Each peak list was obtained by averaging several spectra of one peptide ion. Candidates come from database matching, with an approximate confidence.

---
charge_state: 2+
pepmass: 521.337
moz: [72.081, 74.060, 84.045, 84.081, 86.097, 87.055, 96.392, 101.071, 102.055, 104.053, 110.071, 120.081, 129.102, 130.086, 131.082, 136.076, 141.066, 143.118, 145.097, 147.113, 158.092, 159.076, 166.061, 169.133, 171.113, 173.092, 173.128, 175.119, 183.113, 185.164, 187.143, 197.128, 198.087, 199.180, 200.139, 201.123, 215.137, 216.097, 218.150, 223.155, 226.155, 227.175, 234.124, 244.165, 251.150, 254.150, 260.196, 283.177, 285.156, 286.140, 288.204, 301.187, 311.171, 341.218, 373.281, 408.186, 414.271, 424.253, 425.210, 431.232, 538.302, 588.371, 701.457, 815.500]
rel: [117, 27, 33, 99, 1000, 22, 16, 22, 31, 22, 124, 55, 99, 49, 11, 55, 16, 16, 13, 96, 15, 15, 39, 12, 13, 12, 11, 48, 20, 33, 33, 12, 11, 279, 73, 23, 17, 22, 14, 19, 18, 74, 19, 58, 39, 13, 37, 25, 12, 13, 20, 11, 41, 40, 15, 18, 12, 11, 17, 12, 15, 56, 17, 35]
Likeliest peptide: IINIGGTIIK (very strong, 99%)
Modifications: none | Elemental formula: C48H88N12O13 | Calculated mass: 1040.6594 Da | Intensity explained: 65% | Bonds covered: 6 of 9
Annotated peaks: 147.11: y1; 260.20: y2; 373.28: y3; 588.37: y6; 701.46: y7; 815.50: y8; 227.18: b2; 341.22: b3; 129.10: y1-H2O; 130.09: y1-NH3; 199.18: a2; 131.08: int GT-CO; 141.07: int GT-H2O; 143.12: int IG-CO; 159.08: int GT; 171.11: int IG; 187.14: int TI-CO; 197.13: int TI-H2O; 198.09: int GGT-H2O; 215.14: int TI; 216.10: int GGT; 285.16: int NIG; 74.06: imm T; 84.08: imm K-NH3; 86.10: imm L/I; 87.06: imm N

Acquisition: The sample originates from Escherichia coli. Fragmentation method: HCD.